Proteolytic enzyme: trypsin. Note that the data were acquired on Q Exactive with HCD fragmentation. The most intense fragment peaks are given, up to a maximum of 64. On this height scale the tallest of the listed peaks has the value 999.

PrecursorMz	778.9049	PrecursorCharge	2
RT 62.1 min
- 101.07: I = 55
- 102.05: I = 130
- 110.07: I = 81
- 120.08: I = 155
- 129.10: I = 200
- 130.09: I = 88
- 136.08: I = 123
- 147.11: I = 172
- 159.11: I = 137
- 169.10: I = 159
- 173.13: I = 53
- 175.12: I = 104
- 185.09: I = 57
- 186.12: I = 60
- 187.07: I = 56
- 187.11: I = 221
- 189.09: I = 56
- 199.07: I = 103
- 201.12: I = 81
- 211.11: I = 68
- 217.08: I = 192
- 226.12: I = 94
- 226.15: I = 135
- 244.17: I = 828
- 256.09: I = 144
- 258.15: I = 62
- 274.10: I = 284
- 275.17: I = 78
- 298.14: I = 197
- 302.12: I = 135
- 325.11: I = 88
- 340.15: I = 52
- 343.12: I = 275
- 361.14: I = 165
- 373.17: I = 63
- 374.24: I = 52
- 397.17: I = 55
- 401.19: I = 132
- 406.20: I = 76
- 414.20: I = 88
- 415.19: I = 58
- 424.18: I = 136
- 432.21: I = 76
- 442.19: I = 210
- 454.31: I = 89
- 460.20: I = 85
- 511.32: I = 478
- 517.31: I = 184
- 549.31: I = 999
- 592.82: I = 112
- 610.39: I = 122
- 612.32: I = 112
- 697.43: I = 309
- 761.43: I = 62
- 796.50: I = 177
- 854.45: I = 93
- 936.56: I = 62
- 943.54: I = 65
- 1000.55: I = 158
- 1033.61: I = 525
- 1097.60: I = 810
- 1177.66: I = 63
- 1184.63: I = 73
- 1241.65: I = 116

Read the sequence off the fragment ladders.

Converting the precursor at m/z 778.9049 (2+) to neutral mass gives 1555.795 Da.

From a start of water plus a proton (19.018), the y ions read from the C-terminal end:
y1 147.11: +128.09 = K
y2 244.17: +97.06 = P
y4 454.31: +210.14 = maybe L/I + P; order not shown
y5 511.32: +57.01 = G
y6 610.39: +99.07 = V
y7 697.43: +87.04 = S
y8 796.50: +99.07 = V
y9 943.54: +147.04 = M(+15.99)
y10 1000.55: +57.01 = G
y11 1097.60: +97.05 = P
y12 1184.63: +87.03 = S
y13 1241.65: +57.02 = G
From the last y ion to the intact peptide (MH+): 315.15 = a gap, not read here

Take a proton (1.007) as the start and read the b series from the N-terminus:
b2 187.11: +186.10 = maybe S + V; order not shown
b? 373.17: +186.06 = maybe W, or A + D, or E + G; order not shown
b? 460.20: +87.03 = S

Across the two ladders, b 187.11 to the complement of y 1241.65: 129.05 = E

Sequence with mass gaps: [186.10]EGSPGM[Oxidation]VSVG[210.14]PK.

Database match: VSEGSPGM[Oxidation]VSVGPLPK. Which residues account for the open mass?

VS accounts for the 186.10 gap (calc. 186.100).
PL accounts for the 210.14 gap (calc. 210.137).
Calculated mass 1555.792 Da; observed 1555.795 Da.

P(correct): 0.99
Peak annotations: 102.05 [E immonium]; 129.10 [y1-H2O]; 130.09 [y1-NH3]; 147.11 [y1]; 159.11 [a2]; 169.10 [b2-H2O]; 185.09 [internal SP]; 187.07 [internal EG]; 187.11 [b2]; 189.09 [internal SE-CO]; 199.07 [internal SE-H2O]; 217.08 [internal SE]; 226.15 [y2-H2O]; 244.17 [y2]; 256.09 [internal SEG-H2O]; 274.10 [internal SEG]; 298.14 [b3-H2O]; 302.12 [internal PGM[Oxidation]]; 361.14 [internal SEGS]; 373.17 [b4]; 401.19 [internal PGM[Oxidation]V]; 432.21 [a5]; 442.19 [b5-H2O]; 454.31 [y4]; 460.20 [b5]; 511.32 [y5]; 517.31 [y11-CH4SO++]; 549.31 [y11++]; 592.82 [y12++]; 610.39 [y6]; 612.32 [y13-H2O++]; 697.43 [y7]; 796.50 [y8]; 936.56 [y10-CH4SO]; 943.54 [y9]; 1000.55 [y10]; 1033.61 [y11-CH4SO]; 1097.60 [y11]; 1177.66 [y13-CH4SO]; 1184.63 [y12]; 1241.65 [y13]